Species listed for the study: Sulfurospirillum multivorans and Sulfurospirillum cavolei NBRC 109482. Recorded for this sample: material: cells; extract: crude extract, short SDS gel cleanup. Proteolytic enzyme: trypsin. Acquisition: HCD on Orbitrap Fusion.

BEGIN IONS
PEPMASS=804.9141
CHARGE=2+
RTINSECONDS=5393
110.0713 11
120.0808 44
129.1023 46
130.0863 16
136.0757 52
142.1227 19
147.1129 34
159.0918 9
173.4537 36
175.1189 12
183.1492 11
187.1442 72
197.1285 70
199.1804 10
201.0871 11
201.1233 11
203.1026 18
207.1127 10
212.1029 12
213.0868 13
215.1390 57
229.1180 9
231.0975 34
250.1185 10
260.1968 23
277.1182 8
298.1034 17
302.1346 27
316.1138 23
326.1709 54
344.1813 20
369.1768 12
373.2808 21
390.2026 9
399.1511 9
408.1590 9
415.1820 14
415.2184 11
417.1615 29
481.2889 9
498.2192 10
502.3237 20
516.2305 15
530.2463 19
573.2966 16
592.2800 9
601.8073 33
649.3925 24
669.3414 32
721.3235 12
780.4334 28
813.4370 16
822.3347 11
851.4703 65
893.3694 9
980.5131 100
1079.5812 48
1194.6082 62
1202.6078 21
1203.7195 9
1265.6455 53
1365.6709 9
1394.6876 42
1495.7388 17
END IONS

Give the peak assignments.
  120.0808 immonium F
  129.1023 y1-H2O
  130.0863 y1-NH3
  147.1129 y1
  187.1442 a2
  197.1285 b2-H2O
  201.0871 EA internal
  201.1233 VE-CO internal
  203.1026 TE-CO internal
  213.0868 TE-H2O internal
  215.1390 b2
  229.1180 VE internal
  231.0975 TE internal
  260.1968 y2
  277.1182 FE internal
  298.1034 EAD-H2O internal
  302.1346 TEA internal
  316.1138 EAD internal
  326.1709 b3-H2O
  344.1813 b3
  373.2808 y3
  390.2026 FEL internal
  408.1590 MFE internal
  415.1820 EADV internal
  415.2184 b4
  417.1615 TEAD internal
  502.3237 y4
  530.2463 b5
  649.3925 y5
  780.4334 y6
  851.4703 y7
  980.5131 y8
  1079.5812 y9
  1194.6082 y10
  1265.6455 y11
  1394.6876 y12
  1495.7388 y13

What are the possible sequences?
ITEADVEAMFELIK [confident]

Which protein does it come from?
2-dehydropantoate 2-reductase (SMUL_1917, A0AA86ANV1, Sulfurospirillum multivorans), residues 243 to 256.